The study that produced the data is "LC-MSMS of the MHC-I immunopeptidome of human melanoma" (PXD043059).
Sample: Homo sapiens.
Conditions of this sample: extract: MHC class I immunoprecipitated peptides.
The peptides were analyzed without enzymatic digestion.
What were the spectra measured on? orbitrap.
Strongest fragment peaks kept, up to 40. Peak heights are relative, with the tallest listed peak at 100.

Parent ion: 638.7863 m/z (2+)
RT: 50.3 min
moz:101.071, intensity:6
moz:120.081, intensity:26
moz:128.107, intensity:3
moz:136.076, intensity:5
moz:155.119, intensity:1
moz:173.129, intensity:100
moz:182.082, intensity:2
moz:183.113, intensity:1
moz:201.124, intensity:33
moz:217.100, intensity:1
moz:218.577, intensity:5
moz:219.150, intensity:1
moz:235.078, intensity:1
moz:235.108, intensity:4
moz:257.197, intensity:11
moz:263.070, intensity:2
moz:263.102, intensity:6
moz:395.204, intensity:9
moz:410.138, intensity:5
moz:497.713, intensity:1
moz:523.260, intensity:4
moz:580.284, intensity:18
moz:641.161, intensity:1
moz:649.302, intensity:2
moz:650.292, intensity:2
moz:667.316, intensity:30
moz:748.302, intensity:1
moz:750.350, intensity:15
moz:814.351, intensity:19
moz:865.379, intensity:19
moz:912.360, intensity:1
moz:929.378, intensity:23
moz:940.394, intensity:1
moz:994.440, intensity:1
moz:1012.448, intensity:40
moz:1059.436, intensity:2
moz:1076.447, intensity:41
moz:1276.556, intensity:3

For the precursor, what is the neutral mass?
1275.558 Da. Working: subtract the proton mass 1.00728 from the m/z, then multiply by 2.

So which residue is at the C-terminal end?
Tyrosine [Y].

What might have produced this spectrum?
1. TVFDM[Oxidation]SGQGRY: 0.99

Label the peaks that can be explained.
101.07 = imm(Q), 120.08 = imm(F), 136.08 = imm(Y), 173.13 = a2, 182.08 = y1, 183.11 = b2-H2O, 201.12 = b2, 235.11 = internal FD-CO, 263.07 = internal DM[Oxidation], 263.10 = internal FD, 395.20 = y3, 410.14 = internal FDM[Oxidation], 523.26 = y4, 580.28 = y5, 649.30 = y6-H2O, 650.29 = y6-NH3, 667.32 = y6, 750.35 = y7-CH4SO, 814.35 = y7, 865.38 = y8-CH4SO, 912.36 = y8-NH3, 929.38 = y8, 1012.45 = y9-CH4SO, 1076.45 = y9, 1276.56 = prec

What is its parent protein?
ADP-ribosylation factor-like protein 6 (ARL6, Q9H0F7), residues 66 to 76.

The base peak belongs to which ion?
m/z 173.129 is labelled a2, which refers to the first 2 residues (TV), charge 1+, minus CO.

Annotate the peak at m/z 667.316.
The peak at m/z 667.316 comes from y6, that is, the last 6 residues (SGQGRY), charge 1+.

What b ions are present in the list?
b2.